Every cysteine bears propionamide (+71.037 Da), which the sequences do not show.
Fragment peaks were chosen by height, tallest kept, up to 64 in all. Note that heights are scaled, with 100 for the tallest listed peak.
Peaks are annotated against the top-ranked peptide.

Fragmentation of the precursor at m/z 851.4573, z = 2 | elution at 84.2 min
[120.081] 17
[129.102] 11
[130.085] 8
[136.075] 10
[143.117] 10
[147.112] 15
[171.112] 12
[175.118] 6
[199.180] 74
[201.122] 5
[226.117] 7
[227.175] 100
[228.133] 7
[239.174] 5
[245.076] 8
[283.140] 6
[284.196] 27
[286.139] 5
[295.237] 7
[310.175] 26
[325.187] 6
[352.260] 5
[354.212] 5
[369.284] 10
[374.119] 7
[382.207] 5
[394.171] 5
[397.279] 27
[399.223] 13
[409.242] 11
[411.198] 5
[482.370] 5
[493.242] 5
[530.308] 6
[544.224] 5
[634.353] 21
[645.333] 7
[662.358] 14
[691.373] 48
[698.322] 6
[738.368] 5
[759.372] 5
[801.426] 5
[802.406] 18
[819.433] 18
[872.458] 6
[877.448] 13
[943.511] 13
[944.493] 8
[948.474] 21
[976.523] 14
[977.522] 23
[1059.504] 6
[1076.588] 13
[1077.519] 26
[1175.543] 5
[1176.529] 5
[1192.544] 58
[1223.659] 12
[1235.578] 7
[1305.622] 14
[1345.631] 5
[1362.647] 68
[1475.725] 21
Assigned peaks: [(129.102, "y1-H2O"), (130.085, "y1-NH3"), (136.075, "imm. Y"), (143.117, "internal-IG-CO"), (147.112, "y1"), (171.112, "internal-IG"), (199.180, "a2"), (226.117, "internal-PQ"), (227.175, "b2"), (228.133, "internal-QV"), (245.076, "internal-DE"), (283.140, "internal-QGP"), (284.196, "internal-LIG"), (286.139, "internal-GID"), (310.175, "y2"), (325.187, "internal-PQV"), (369.284, "a4"), (374.119, "internal-DEE"), (382.207, "internal-GPQV"), (397.279, "b4"), (399.223, "internal-IGID"), (409.242, "y3"), (411.198, "internal-QGPQ"), (634.353, "y5"), (691.373, "y6"), (738.368, "y13^2"), (802.406, "y7-NH3"), (819.433, "y7"), (948.474, "y8"), (1059.504, "y9-H2O"), (1077.519, "y9"), (1192.544, "y10"), (1305.622, "y11"), (1345.631, "y12-NH3"), (1362.647, "y12"), (1475.725, "y13")]
Matches:
1. ILIGIDEEQGPQVYK: 99%
Precursor mass error: +0.9 ppm
Backbone bonds with an ion: 12 of 14
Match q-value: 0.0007
From protein: Proteasome subunit alpha type-6 (PSMA6, P60900)
Position in protein: 139-153
Precursor neutral mass: 1700.900 Da

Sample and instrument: Taxonomy: Homo sapiens. Experimental condition: material: brain tissue, Brodmann area 39; extract: sarkosyl-insoluble fraction; clinical group: corticobasal degeneration. The protease used was trypsin. These are HCD spectra acquired on Q Exactive HF.